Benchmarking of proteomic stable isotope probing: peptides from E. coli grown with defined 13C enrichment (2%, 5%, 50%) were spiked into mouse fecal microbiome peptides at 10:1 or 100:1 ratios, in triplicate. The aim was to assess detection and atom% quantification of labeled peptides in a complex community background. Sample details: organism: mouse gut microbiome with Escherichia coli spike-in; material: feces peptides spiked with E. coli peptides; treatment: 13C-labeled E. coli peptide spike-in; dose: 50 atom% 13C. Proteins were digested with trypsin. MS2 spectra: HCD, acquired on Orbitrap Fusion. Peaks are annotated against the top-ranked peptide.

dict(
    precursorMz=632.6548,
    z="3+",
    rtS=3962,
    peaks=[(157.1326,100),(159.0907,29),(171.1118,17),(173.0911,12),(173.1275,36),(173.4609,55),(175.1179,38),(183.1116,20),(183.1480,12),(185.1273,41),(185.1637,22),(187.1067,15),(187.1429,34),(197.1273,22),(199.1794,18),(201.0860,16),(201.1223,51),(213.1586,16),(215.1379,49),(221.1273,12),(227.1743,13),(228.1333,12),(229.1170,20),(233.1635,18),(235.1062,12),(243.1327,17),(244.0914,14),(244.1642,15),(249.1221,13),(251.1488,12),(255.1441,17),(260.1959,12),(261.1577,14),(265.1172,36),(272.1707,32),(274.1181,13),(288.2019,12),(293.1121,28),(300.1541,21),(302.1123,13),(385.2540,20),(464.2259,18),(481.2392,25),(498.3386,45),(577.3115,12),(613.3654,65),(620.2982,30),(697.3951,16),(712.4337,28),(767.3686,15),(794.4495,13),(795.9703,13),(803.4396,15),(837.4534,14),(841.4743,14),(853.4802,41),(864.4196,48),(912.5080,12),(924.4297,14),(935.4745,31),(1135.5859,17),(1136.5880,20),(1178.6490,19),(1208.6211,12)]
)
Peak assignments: y(1) +R 175.1179, y(6) 620.2982, y(7) +F 767.3686, y(8) +P 864.4196, y(9)^2+ +P 481.2392, b(2) +FL 261.1577, b(7) 935.4745, a(2) 233.1635
Suggested sequence: FLLHYNFPPFSTGEAR - fairly high, 90%
PTMs: none | Molecular formula: C91H126N22O23 | Theoretical neutral mass: 1894.9366 Da | Share of listed intensity explained: 14%